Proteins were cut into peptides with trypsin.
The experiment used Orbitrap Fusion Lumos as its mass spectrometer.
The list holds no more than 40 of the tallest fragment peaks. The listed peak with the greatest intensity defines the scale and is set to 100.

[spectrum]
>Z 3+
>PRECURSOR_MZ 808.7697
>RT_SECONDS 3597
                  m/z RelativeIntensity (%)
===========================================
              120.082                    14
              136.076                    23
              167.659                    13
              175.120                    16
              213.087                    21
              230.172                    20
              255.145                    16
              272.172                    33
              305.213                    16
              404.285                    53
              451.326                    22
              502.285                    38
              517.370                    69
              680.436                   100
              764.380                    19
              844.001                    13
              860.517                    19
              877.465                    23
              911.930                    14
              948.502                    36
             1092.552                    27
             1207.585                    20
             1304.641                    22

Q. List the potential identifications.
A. (+304.21)-VLYPTLEPDGSALFDMVPR
Conf.: 99%

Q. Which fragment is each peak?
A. imm F = 120.082, imm Y = 136.076, y(1) = 175.120, internal PD = 213.087, y(2)-NH3 = 255.145, y(2) = 272.172, b(1) = 404.285, y(4) = 502.285, b(2) = 517.370, b(3) = 680.436, y(6) = 764.380, b(5)-H2O = 860.517, y(7) = 877.465, y(8) = 948.502, y(10) = 1092.552, y(11) = 1207.585, y(12) = 1304.641